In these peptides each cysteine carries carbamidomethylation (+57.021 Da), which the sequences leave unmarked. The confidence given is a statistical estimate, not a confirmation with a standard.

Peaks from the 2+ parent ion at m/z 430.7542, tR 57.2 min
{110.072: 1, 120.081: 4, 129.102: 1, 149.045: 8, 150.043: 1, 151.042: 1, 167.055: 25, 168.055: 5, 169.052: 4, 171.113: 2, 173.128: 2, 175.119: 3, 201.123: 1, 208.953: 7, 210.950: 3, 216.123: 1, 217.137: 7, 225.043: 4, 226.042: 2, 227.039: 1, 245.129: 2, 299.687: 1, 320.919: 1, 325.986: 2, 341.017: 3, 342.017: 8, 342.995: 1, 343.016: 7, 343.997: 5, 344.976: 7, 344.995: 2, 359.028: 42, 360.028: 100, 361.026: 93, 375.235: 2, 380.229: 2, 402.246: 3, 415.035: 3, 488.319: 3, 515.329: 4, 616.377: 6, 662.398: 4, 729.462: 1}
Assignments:
  120.081 imm(F)
  171.113 a(2)
  175.119 y(1)
  380.229 y(7)^2+
  402.246 y(4)
  515.329 y(5)
  662.398 y(6)
Ranking:
1) TPFLAVGR 90%
Molecular formula: C40H65N11O10
Calculated monoisotopic mass: 859.4916 Da
Precursor error: +2.6 ppm
Matched intensity: 5%
Protein: Triosephosphate isomerase (A0A0F7SU72)
Precursor neutral mass: 859.494 Da

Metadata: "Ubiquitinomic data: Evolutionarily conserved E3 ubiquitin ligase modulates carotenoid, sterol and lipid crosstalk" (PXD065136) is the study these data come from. Source species: Phaffia rhodozyma. Conditions of this sample: strain: CBS 6938; genotype: wild type; material: cells; time: 12 h culture; extract: K-ε-GG ubiquitin remnant peptide enrichment. Digestion protease: trypsin. Measured on Q Exactive HF-X (HCD).